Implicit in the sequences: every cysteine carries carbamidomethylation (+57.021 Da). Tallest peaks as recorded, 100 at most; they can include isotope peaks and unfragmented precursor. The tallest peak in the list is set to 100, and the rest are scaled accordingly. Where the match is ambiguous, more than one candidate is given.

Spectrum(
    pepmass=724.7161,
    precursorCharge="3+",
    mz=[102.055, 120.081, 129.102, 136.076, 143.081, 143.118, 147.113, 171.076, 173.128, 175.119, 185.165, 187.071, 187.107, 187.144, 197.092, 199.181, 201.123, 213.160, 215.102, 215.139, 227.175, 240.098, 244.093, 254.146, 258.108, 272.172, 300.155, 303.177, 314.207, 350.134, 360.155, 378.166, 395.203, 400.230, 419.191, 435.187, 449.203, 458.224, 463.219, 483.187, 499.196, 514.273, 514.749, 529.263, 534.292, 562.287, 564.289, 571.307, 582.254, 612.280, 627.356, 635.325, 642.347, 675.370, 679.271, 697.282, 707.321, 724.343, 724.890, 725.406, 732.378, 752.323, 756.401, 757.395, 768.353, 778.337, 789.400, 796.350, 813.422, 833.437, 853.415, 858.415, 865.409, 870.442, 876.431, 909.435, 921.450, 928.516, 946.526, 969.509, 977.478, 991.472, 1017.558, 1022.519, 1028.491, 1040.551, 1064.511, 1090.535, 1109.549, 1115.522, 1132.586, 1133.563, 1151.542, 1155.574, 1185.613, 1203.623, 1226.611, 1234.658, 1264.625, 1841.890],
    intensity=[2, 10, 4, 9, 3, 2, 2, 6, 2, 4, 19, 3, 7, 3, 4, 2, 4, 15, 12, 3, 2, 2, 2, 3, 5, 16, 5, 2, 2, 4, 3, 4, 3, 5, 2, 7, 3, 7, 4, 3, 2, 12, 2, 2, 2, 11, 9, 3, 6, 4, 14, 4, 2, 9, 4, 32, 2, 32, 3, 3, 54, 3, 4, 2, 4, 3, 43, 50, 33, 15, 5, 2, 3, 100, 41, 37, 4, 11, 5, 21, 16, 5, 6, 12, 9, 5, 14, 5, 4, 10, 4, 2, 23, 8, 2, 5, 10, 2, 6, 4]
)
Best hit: IVYDAIGTLADAVGGELNQPR (high, 99%)
Mods: none; Theoretical neutral mass: 2171.1222 Da; Explained intensity: 41%; Bonds covered: 16 of 20
Matched peaks:
- E immonium, 102.06
- Y immonium, 136.08
- y1, 175.12
- a2, 185.17
- int DA, 187.07
- int TL-CO, 187.14
- b2, 213.16
- int TL, 215.14
- int GGE, 244.09
- int ADA, 258.11
- y2, 272.17
- int DAI, 300.16
- int YDA, 350.13
- int VYD, 378.17
- y3, 400.23
- int VYDA, 449.20
- int YDAI, 463.22
- y4, 514.27
- a5, 534.29
- b5, 562.29
- y5, 627.36
- b6, 675.37
- y6, 756.40
- y7, 813.42
- b8, 833.44
- y8-NH3, 853.42
- y8, 870.44
- b9-H2O, 928.52
- b9, 946.53
- y9, 969.51
- b10, 1017.56
- y10, 1040.55
- b11, 1132.59
- y11, 1155.57
- b12-H2O, 1185.61
- b12, 1203.62
- y12, 1226.61

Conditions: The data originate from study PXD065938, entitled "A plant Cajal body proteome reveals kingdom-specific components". The sample material stems from Nicotiana benthamiana. Sample conditions: material: leaf nuclear fractions and isolated Cajal bodies; extract: fluorescence-activated sorted nuclei and particles, crosslink reversed; method: label-free, Orbitrap Exploris 480, top20 HCD; pooled peak list. Proteins were proteolysed with trypsin. These are deconvoluted peaks, so an ion of higher charge, the precursor included, can appear at its 1+ m/z.